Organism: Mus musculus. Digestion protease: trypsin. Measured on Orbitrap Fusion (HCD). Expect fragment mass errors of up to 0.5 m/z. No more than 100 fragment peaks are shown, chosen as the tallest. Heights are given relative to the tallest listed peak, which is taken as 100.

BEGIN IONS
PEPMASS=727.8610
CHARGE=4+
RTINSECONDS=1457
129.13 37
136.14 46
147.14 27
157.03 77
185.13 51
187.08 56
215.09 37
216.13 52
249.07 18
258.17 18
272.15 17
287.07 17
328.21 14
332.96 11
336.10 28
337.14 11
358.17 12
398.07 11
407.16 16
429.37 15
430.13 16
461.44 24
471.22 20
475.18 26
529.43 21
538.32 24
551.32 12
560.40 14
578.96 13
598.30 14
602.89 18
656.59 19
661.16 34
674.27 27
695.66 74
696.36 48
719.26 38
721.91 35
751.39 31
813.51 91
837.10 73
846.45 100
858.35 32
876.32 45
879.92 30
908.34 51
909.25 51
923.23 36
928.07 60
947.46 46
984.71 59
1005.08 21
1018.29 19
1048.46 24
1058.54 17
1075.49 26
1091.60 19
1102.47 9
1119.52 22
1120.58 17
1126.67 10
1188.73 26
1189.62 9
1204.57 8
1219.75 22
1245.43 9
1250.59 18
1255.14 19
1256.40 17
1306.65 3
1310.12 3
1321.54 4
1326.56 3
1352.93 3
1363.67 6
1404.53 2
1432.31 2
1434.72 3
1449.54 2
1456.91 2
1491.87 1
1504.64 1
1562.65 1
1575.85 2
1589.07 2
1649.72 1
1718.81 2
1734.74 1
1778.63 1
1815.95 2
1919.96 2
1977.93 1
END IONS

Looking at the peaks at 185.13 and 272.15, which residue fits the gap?
The difference is 87.02, which corresponds to serine (S), residue mass 87.03.

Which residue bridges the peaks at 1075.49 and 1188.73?
The spacing of 113.24 matches leucine or isoleucine (L/I), whose residue mass is 113.08.

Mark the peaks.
{"129.13": "y1-H2O", "147.14": "y1", "157.03": "a2", "185.13": "b2", "272.15": "b3", "332.96": "y3", "461.44": "y4", "471.22": "b5", "538.32": "y10++", "661.16": "b14++", "751.39": "y22+++", "813.51": "y24+++", "837.10": "y25+++", "876.32": "y8", "879.92": "y26+++", "908.34": "y17++", "947.46": "y9", "1005.08": "y19++", "1058.54": "y10-NH3", "1075.49": "y10", "1126.67": "y22++", "1188.73": "y11", "1189.62": "y11 13C", "1219.75": "y24++", "1255.14": "y25++", "1310.12": "y26-H2O++", "1352.93": "b27++", "1449.54": "b15"}

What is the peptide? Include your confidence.
* ALSQAGEATAGHPEEATVIQAESQAKEGK - almost certain, 99%

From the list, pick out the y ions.
y1, y3, y4, y8, y9, y10, y11, y17, y19, y22, y24, y25 and y26.

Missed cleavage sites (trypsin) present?
n = 1; after K26.

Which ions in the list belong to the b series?
b2, b3, b5, b14, b15 and b27.

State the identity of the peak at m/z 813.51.
The m/z 813.51 peak is y24+++, meaning the last 24 residues (GEATAGHPEEATVIQAESQAKEGK), charge 3+.